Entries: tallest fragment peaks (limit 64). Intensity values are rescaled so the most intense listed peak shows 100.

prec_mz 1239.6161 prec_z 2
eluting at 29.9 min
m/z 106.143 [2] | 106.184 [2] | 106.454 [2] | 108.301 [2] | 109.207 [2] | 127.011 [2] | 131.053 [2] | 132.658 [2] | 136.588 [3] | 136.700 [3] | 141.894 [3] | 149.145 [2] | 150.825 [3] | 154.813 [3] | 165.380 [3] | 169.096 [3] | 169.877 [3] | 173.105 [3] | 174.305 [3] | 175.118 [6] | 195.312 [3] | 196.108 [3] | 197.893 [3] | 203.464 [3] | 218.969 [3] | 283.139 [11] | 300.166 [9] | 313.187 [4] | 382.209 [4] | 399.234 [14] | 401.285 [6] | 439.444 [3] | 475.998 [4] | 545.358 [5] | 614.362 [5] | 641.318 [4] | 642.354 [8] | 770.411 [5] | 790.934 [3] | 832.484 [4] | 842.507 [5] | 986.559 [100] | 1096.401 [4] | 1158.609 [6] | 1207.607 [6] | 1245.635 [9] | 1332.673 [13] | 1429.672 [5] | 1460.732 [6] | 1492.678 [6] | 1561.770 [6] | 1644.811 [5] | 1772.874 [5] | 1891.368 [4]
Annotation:
y1 175.118
y3 401.285
y8 832.484
y10 986.559
y12 1158.609
y13 1245.635
y14 1332.673
y15 1460.732
y16 1561.770
b2 300.166
b3 399.234
b6 642.354
b7 770.411
b14 1492.678
y17-CH4SO 1644.811
y18-CH4SO 1772.874
b2-NH3 283.139
b3-NH3 382.209
a6 614.362
prec-CH4SO++ 1207.607
Top candidate: NK(cam)VSGVQM(ox)TQSSGDPGSSSGILIR (low); or (cam)-NKVSGVQM(ox)TQSSGDPGSSSGILIR (very low)
Too few site-determining ions to place the modification firmly.
Measured neutral mass: 2477.218 Da

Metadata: Derived from Prevotella intermedia ATCC 25611 = DSM 20706. The sample was digested using trypsin. Run on Orbitrap Fusion Lumos.